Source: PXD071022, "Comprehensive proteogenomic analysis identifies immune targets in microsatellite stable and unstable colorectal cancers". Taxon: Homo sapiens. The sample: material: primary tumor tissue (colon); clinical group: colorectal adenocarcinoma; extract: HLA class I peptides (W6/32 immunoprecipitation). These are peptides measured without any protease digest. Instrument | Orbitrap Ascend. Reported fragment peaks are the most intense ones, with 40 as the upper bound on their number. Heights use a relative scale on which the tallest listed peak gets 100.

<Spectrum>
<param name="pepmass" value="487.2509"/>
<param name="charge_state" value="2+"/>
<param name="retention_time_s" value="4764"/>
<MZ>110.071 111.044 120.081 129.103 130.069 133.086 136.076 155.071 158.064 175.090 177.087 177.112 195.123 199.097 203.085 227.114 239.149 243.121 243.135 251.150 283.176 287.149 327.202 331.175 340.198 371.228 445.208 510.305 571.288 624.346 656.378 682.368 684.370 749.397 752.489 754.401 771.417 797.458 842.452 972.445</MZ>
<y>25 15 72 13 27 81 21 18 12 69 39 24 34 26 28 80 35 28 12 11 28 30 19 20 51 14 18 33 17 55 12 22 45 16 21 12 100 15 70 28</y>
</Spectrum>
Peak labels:
m/z 227.114: y2 +HA
m/z 340.198: y3 +I
m/z 510.305: y5 +GI
m/z 624.346: y6 +N
m/z 771.417: y7 +F
m/z 842.452: y8 +A
m/z 203.085: b2 +MA
m/z 175.090: a2
m/z 251.150: int. IH
m/z 110.071: Imm-H
m/z 120.081: Imm-F
Sequence: MAFNGIIHA
Probability correct: 99%
Modified residues: none; Elemental formula: C44H68N12O11S; Calculated mass: 972.4851 Da; Precursor error: +2.2 ppm; Matched intensity: 46%; Bond coverage: 6 of 8; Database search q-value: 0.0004; Protein match: Stabilin-1 (STAB1, Q9NY15); Species: Homo sapiens; Neutral mass: 972.487 Da; Order not shown by the fragments: G5-I6, H8-A9